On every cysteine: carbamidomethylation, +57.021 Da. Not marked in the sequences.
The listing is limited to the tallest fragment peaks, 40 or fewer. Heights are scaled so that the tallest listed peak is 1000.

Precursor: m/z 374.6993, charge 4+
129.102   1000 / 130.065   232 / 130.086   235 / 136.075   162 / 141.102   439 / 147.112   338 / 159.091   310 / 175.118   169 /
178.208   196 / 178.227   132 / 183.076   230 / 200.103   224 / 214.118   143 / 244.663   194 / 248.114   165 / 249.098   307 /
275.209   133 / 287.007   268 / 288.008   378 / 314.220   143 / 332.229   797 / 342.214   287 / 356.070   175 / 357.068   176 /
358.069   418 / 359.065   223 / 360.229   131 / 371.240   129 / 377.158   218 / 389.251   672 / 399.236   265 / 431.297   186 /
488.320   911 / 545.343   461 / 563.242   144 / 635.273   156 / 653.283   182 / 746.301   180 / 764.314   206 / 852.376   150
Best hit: AQQHWGSGVGVK[GG]K, probability 0.99
PTMs: a diglycine remnant of ubiquitin on K12; Elemental formula: C65H102N22O19; Bond coverage: 6 of 12; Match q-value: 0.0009; Residues whose order the peaks leave open: A1-Q2, Q3-G8
Labelled peaks:
129.102   1000 (y1-H2O) / 130.065   232 (?) / 130.086   235 (y1-NH3) / 136.075   162 (?) / 141.102   439 (?) / 147.112   338 (y1) / 159.091   310 (imm. W) / 175.118   169 (?) /
178.208   196 (?) / 178.227   132 (?) / 183.076   230 (b2-NH3) / 200.103   224 (b2) / 214.118   143 (int GVG) / 244.663   194 (y3²⁺) / 248.114   165 (?) / 249.098   307 (?) /
275.209   133 (?) / 287.007   268 (?) / 288.008   378 (?) / 314.220   143 (?) / 332.229   797 (?) / 342.214   287 (?) / 356.070   175 (?) / 357.068   176 (?) /
358.069   418 (?) / 359.065   223 (?) / 360.229   131 (?) / 371.240   129 (y2-H2O) / 377.158   218 (?) / 389.251   672 (y2) / 399.236   265 (int GVK[GG]) / 431.297   186 (?) /
488.320   911 (y3) / 545.343   461 (y4) / 563.242   144 (?) / 635.273   156 (?) / 653.283   182 (?) / 746.301   180 (?) / 764.314   206 (?) / 852.376   150 (b8)

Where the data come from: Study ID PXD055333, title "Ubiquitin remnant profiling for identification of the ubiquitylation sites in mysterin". Source species: Homo sapiens. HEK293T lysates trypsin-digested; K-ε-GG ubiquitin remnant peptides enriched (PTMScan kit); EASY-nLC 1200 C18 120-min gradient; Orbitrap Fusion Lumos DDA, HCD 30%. Conditions of this sample: strain: HEK293T; material: cells; genotype: mysterin RING finger mutant (H4014N) overexpression; extract: K-ε-GG ubiquitin remnant peptide enrichment. The peptides result from digestion with trypsin. For these measurements the instrument was Orbitrap Fusion Lumos and fragmentation was done by HCD.